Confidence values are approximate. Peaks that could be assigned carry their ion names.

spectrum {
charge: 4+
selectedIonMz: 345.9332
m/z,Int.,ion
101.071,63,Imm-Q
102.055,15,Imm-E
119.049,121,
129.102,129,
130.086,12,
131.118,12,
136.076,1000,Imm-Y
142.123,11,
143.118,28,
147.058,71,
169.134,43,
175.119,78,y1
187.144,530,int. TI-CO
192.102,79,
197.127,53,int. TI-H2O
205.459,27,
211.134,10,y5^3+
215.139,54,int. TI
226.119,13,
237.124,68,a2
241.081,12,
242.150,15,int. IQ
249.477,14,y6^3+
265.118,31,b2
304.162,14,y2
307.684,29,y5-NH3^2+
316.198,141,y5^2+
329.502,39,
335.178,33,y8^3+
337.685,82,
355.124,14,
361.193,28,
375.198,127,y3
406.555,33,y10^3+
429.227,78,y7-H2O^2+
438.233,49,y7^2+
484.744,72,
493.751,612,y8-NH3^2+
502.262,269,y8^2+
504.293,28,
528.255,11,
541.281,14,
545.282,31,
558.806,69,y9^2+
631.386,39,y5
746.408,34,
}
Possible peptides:
1) YTIQEDKKAER: very strong
Modifications: none
Elemental formula: C59H97N17O21
Monoisotopic mass: 1379.7045 Da
Precursor error: -0.6 ppm
Precursor neutral mass: 1379.704 Da

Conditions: Sample from Xenopus laevis. Proteins were digested with trypsin. Mass spectrometer used: Q Exactive.